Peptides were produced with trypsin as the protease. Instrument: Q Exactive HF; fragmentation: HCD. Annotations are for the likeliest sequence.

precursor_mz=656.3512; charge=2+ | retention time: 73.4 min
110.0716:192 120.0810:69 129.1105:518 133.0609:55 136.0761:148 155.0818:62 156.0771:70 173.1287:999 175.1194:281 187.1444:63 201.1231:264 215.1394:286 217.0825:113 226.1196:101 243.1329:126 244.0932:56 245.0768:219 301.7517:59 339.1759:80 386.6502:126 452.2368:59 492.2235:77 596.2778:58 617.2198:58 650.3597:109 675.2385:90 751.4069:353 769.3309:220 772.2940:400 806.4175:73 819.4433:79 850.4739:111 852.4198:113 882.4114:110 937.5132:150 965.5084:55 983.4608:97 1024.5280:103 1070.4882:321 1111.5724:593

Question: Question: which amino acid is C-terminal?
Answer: R = arginine.

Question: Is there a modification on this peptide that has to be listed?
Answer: No, nothing to report.

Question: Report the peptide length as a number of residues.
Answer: 12 residues in total.

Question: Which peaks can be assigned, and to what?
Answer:
m/z 175.1194: y1+
m/z 650.3597: y5+
m/z 751.4069: y6+
m/z 850.4739: y7+
m/z 937.5132: y8+
m/z 1024.5280: y9+
m/z 1111.5724: y10+
m/z 201.1231: b2+
m/z 173.1287: a2+
m/z 120.0810: imm(F)

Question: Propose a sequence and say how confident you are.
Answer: TVSSSVTFQVTR
Est. probability: 99%

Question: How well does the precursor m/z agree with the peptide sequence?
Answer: The deviation from the calculated m/z of 656.3488 is +3.7 ppm.

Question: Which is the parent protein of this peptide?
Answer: Cell adhesion molecule 3 (CADM3, Q8N126), residues 189 to 200.

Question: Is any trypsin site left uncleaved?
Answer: None were missed.